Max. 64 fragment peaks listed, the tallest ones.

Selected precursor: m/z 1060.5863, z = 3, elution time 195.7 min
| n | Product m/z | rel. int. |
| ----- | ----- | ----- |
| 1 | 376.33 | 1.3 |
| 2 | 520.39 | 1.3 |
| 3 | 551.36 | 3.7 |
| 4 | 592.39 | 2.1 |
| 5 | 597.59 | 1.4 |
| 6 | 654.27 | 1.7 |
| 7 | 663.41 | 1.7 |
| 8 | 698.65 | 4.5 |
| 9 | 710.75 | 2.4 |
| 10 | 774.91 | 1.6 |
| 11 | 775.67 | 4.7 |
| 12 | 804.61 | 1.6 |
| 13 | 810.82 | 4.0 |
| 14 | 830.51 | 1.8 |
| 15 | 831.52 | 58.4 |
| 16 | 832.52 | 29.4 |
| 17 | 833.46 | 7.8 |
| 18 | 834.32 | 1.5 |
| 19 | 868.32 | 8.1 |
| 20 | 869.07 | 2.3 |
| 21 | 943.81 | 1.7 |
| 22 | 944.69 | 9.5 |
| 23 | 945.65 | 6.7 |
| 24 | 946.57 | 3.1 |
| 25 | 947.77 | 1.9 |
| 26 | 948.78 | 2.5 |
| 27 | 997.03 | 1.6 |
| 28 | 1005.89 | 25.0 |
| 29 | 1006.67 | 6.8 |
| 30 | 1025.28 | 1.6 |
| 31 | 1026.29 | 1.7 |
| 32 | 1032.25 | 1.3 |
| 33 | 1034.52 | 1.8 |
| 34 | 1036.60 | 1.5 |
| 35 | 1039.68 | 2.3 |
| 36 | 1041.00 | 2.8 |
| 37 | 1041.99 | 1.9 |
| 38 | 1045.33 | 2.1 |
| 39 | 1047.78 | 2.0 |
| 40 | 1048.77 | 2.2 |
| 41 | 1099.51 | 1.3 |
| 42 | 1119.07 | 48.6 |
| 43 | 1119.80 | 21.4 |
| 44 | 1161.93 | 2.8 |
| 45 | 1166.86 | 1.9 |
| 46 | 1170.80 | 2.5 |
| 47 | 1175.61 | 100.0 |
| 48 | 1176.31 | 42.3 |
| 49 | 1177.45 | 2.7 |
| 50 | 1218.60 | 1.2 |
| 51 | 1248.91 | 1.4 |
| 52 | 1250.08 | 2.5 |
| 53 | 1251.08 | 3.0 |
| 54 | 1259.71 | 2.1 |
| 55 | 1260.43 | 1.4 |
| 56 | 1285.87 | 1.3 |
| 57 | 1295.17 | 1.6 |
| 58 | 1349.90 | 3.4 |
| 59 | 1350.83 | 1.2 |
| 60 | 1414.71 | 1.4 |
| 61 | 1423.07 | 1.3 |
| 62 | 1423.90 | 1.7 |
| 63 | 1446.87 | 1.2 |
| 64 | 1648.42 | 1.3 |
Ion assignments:
592.39  y3
710.75  b9++
810.82  b11++
831.52  y6
832.52  y6 isotope
868.32  b12++
944.69  y7
945.65  y7 isotope
1005.89  b14++
1039.68  y8-H2O
1119.07  b16++
1170.80  y9
1175.61  b17++
Suggested sequence: [TMT6plex]-AK[TMT6plex]VYEGSILEADC[Carbamidomethyl]DILIPAASEK[TMT6plex]
P(correct): 0.99
Modified residues: a TMT 6/10/11-plex tag on the N-terminus, a TMT 6/10/11-plex tag on K2, carbamidomethylation on C13 and a TMT 6/10/11-plex tag on K23 | Chemical formula: C133[13C]12H238N29[15N]3O44S | Theoretical neutral mass: 3178.7404 Da | Explained intensity: 64% | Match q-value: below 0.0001 | From protein: Glutamate dehydrogenase 1, mitochondrial (Glud1, P10860) | Order not shown by the fragments: A1-L9, E10-A11, C13-D14, P18-A20, S21-K23

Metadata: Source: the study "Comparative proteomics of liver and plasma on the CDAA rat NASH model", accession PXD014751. The sample material stems from Rattus norvegicus. Sample details: strain: Han Wistar (RjHan:WI); time: 12 weeks on diet; diet: CDAA and CSAA animals mixed in one TMT plex. Cleavage enzyme: trypsin. Fragmentation: CID; instrument: Orbitrap Fusion Lumos. Low-resolution MS/MS; allow 0.5 m/z on fragment masses.